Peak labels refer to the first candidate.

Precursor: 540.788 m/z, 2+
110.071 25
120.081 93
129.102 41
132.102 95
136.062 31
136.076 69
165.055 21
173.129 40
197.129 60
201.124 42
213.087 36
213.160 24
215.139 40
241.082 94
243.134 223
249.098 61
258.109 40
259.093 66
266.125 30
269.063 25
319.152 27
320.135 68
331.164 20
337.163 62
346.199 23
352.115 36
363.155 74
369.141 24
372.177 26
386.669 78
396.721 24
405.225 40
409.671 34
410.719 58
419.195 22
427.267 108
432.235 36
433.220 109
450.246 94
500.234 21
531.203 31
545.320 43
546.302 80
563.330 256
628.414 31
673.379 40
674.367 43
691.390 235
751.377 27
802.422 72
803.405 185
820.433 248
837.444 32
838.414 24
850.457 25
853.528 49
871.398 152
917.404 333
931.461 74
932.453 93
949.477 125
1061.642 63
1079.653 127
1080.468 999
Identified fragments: 132.102: y1 +L | 266.125: b2 +QH | 337.163: b3 +A | 450.246: b4 +L | 563.330: b5 +L | 691.390: b6 +Q | 346.199: b6^2+ | 820.433: b7 +E | 410.719: b7^2+ | 949.477: b8 +E | 243.134: y2-H2O | 372.177: y3-H2O | 500.234: y4-H2O | 249.098: b2-NH3 | 319.152: b3-H2O | 320.135: b3-NH3 | 432.235: b4-H2O | 433.220: b4-NH3 | 545.320: b5-H2O | 546.302: b5-NH3 | 673.379: b6-H2O | 674.367: b6-NH3 | 802.422: b7-H2O | 803.405: b7-NH3 | 931.461: b8-H2O | 932.453: b8-NH3 | 241.082: internal EE-H2O | 258.109: internal QE | 259.093: internal EE | 110.071: H immonium
Possible peptides:
1. QHALLQEEL (0.99)
Chemical formula: C47H77N13O16
Calculated mass: 1079.5611 Da
Explained intensity: 48%
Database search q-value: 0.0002
Protein: Rho guanine nucleotide exchange factor 2 (ARHGEF2, Q92974)
Protein's organism: Homo sapiens
Residues whose order the peaks leave open: Q1-H2

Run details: In terms of species, the sample is from Homo sapiens. Sample details: material: primary tumor tissue (colon); clinical group: colorectal adenocarcinoma; extract: HLA class I peptides (W6/32 immunoprecipitation). Take into account that no protease digestion was applied to these peptides. Spectra from Orbitrap Ascend.